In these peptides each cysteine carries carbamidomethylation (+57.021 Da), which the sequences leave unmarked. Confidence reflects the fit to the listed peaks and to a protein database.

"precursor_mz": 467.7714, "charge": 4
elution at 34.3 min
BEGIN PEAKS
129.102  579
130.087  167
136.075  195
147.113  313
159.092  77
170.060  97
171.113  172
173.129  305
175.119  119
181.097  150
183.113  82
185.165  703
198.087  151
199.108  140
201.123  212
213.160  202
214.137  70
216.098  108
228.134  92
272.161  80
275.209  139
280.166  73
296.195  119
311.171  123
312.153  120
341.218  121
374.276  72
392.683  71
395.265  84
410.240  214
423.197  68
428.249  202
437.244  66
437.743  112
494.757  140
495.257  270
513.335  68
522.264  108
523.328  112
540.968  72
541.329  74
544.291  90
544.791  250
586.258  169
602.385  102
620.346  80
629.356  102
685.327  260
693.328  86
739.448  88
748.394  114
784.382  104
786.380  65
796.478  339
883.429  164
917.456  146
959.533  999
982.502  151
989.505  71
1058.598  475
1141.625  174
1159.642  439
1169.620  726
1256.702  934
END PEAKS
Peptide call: LVQSLAPTVYGHEVVKK
Conf.: 99%
Could also be: nothing close
PTMs: none; Formula: C86H142N22O24; Calculated mass: 1867.0567 Da; Mass error: -0.1 ppm; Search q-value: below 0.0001; Measured neutral mass: 1867.056 Da
Peak labels:
mz,ion
959.53,y8
1256.70,y11
185.17,a2
129.10,y1-H2O
1058.60,y9
1159.64,y10
796.48,y7
147.11,y1
173.13,internal-SL-CO
410.24,b4-H2O
201.12,internal-SL
428.25,b4
213.16,b2
136.08,Imm-Y
1141.63,y10-H2O
171.11,internal-PT-CO
130.09,y1-NH3
198.09,internal-QS-H2O
181.10,internal-PT-H2O
199.11,internal-PT
275.21,y2
341.22,b3
523.33,b5-H2O
216.10,internal-QS
602.39,y5
228.13,internal-VQ
739.45,y6
183.11,internal-SL-H2O
620.35,y11-NH3++
272.16,internal-SLA
541.33,b5
374.28,y3
423.20,internal-GHEV

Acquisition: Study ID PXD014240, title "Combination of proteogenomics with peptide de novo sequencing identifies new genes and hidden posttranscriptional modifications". The sample comes from Sordaria macrospora. Experimental condition: strain: R19027 (wild type); genotype: wild type; genome: PRJNA391581; material: mycelium; time: 7 days; medium: BMM liquid medium; method: trypsin digestion, pH 8. Digested with trypsin.